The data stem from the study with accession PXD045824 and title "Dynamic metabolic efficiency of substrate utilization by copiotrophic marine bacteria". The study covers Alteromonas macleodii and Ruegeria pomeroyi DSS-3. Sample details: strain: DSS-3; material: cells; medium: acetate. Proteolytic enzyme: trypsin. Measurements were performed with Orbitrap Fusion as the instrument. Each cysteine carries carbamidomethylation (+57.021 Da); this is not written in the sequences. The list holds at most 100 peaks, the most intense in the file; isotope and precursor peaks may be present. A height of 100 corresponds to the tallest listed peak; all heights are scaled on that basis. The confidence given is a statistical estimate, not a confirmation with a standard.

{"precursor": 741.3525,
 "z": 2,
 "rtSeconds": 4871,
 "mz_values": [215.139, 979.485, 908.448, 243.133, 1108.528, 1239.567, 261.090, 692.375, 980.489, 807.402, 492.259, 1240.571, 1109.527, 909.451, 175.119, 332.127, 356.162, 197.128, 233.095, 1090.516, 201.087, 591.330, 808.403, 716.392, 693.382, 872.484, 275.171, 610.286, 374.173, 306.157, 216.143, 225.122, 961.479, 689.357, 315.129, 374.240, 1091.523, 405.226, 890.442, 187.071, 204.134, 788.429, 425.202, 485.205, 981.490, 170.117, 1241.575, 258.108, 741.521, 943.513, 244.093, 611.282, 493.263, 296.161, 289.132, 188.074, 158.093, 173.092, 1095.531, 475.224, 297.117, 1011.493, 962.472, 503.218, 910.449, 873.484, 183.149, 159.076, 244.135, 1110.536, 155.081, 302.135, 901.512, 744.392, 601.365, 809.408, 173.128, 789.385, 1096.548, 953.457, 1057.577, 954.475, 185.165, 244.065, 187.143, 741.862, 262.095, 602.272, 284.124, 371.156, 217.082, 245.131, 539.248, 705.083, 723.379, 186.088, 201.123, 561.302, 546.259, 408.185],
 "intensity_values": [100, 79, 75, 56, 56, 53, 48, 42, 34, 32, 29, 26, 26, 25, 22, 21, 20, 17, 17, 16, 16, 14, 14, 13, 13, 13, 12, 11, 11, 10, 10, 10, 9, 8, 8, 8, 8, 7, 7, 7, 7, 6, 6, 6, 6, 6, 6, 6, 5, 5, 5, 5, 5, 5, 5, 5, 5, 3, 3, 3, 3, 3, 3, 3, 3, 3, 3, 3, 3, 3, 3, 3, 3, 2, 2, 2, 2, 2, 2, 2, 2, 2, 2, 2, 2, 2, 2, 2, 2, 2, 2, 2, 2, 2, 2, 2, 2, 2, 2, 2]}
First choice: EIMEATDTVSVMR
Match probability: 99%
Mods: none; Calculated monoisotopic mass: 1480.6902 Da; Precursor error: +0.2 ppm; Bond coverage: 11 of 12; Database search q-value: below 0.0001; Source protein: Sugar ABC transporter, ATP-binding protein (SPO0378, Q5LXG3); Position in protein: 203-215; Observed mass: 1480.690 Da; Order taken from the database: E1-I2
Marked peaks:
* 155.081 = int(AT-H2O)
* 158.093 = y1-NH3
* 173.092 = int(AT)
* 173.128 = int(TV-CO)
* 175.119 = y1
* 201.087 = int(EA)
* 201.123 = int(TV)
* 215.139 = a2
* 216.143 = a2 13C
* 217.082 = int(TD)
* 225.122 = b2-H2O
* 233.095 = int(ME-CO)
* 243.133 = b2
* 244.135 = b2 13C
* 245.131 = int(IM)
* 261.090 = int(ME)
* 262.095 = int(ME) 13C
* 284.124 = int(EAT-H2O)
* 289.132 = y2-NH3
* 302.135 = int(EAT)
* 306.157 = y2
* 332.127 = int(MEA)
* 356.162 = b3-H2O
* 374.173 = b3
* 405.226 = y3
* 475.224 = a4
* 485.205 = b4-H2O
* 492.259 = y4
* 493.263 = y4 13C
* 503.218 = b4
* 546.259 = y10-NH3++
* 591.330 = y5
* 611.282 = y11-H2O++
* 692.375 = y6
* 693.382 = y6 13C
* 789.385 = y7-H2O
* 807.402 = y7
* 808.403 = y7 13C
* 809.408 = y7 13C2
* 890.442 = y8-H2O
* 908.448 = y8
* 909.451 = y8 13C
* 910.449 = y8 13C2
* 961.479 = y9-H2O
* 979.485 = y9
* 980.489 = y9 13C
* 981.490 = y9 13C2
* 1090.516 = y10-H2O
* 1091.523 = y10-H2O 13C
* 1108.528 = y10
* 1109.527 = y10 13C
* 1110.536 = y10 13C2
* 1239.567 = y11
* 1240.571 = y11 13C
* 1241.575 = y11 13C2